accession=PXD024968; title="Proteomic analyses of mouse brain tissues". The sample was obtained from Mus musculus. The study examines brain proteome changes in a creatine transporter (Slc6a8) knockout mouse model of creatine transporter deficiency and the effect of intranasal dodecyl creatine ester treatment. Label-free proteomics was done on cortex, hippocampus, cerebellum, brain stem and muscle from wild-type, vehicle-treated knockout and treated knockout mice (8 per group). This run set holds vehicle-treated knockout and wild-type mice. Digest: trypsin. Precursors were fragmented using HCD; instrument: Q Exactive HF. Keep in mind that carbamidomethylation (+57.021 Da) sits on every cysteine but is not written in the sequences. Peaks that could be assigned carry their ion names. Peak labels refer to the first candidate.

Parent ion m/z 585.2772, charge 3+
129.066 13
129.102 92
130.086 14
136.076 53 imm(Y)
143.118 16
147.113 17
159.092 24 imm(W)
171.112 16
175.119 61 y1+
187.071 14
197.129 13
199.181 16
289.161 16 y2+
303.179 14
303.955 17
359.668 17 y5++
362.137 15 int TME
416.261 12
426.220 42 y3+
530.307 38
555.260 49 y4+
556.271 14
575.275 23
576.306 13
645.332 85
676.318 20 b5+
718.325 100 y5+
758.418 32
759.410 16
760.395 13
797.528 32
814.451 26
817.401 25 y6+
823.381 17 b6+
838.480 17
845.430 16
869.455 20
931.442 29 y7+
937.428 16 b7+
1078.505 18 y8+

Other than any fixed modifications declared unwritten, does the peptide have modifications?
No, none to report.

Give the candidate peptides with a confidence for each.
* KTMEWFNVYEHNR [0.99]

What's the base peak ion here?
The peak at m/z 718.325 belongs to y5+, i.e. the last 5 residues (YEHNR), charge 1+.

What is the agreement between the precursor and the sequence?
Against the calculated m/z of 585.2754, the error is +3.2 ppm.

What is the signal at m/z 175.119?
The ion at m/z 175.119 is y1+, corresponding to the last residue (R), charge 1+.

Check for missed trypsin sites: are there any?
Yes, 1: after K1.